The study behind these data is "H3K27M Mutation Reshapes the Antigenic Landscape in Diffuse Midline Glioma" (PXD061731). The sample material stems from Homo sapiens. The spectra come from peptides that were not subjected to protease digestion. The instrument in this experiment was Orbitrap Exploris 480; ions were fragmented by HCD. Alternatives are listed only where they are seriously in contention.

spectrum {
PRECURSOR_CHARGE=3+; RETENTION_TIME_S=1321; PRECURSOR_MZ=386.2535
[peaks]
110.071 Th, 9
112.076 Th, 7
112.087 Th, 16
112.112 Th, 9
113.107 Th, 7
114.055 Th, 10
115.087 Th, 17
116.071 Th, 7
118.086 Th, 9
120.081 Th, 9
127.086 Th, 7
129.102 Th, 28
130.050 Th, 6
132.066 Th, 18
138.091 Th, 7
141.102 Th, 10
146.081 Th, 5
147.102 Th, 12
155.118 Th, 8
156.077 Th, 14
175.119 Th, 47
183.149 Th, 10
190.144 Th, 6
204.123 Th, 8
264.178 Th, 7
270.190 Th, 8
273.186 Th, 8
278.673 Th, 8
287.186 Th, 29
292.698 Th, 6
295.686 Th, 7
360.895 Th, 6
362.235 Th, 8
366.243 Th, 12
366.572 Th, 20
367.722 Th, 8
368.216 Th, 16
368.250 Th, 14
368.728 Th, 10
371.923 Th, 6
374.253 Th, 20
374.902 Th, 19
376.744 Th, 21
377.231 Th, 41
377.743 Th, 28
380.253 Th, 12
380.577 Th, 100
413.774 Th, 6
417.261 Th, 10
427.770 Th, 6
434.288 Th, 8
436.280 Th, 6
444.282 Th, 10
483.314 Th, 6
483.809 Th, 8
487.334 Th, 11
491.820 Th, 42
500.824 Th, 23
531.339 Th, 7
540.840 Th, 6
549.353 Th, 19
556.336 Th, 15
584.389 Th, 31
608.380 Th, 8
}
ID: RLFRPLAKR (firm)
Molecular formula: C53H93N19O10 | Theoretical neutral mass: 1155.7353 Da | Intensity explained: 45% | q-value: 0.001 | Protein match: Ceramide synthase 1 (CERS1, P27544) | Observed mass: 1155.739 Da | Order not shown by the fragments: none
Annotated peaks: 112.087 immonium R-NH3, 120.081 immonium F, 127.086 b2-NH3^2, 175.119 y1, 270.190 b2, 278.673 b4-NH3^2, 287.186 b4^2, 292.698 y5^2, 362.235 y6-NH3^2, 374.253 y3, 380.253 precursor-H2O^3, 380.577 precursor-NH3^3, 417.261 b3, 427.770 b7^2, 444.282 y7^2, 487.334 y4, 491.820 b8^2, 500.824 y8^2, 556.336 b4-NH3, 584.389 y5